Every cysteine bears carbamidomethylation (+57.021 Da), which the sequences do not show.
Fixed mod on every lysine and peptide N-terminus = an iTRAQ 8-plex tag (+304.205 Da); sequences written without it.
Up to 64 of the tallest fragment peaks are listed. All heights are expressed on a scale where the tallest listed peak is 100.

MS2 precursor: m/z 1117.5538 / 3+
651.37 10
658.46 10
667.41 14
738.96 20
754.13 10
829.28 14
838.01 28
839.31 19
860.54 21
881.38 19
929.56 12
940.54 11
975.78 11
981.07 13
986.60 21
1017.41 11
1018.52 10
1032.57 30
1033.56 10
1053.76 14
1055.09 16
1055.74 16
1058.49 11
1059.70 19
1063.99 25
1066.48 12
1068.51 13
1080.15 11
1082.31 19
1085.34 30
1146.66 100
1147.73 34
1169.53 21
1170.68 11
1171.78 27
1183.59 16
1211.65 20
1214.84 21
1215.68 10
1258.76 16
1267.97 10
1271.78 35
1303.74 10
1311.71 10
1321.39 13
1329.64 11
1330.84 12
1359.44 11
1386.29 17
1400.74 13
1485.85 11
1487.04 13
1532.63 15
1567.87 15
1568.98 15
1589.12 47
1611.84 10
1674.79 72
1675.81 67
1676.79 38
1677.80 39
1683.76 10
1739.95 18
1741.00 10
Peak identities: {"y5": 651.37, "y7": 929.56, "y8": 1058.49, "y9": 1171.78, "y10": 1258.76, "y11": 1329.64, "y12": 1400.74, "y15": 1739.95, "y23 2+": 1303.74, "b8": 986.60, "b9": 1146.66, "b14": 1611.84, "b22 2+": 1211.65, "b27 2+": 1532.63, "b28 2+": 1589.12, "y11-H2O": 1311.71, "b9 isotope": 1147.73, "y15 isotope": 1741.00}
Candidate: AGGGPTLQCPPPSSPEIAASLEYDYEAIR
Conf.: probable, 90%
Molecular formula: C140[13C]7H228N37[15N]O49S | Error: -1.4 ppm | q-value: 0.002 | From protein: Leukocyte receptor cluster member 4 (Mboat7, G3V7N6) | Measured neutral mass: 3349.640 Da

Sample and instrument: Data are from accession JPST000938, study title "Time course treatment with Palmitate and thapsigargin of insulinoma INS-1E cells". The sample was prepared from Rattus rattus. Sample details: material: INS-1E insulinoma cells; strain: INS-1E. The protease used was trypsin. MS instrument: LTQ Orbitrap Velos | fragmentation: CID. The fragment scans are low resolution (about ±0.5 m/z).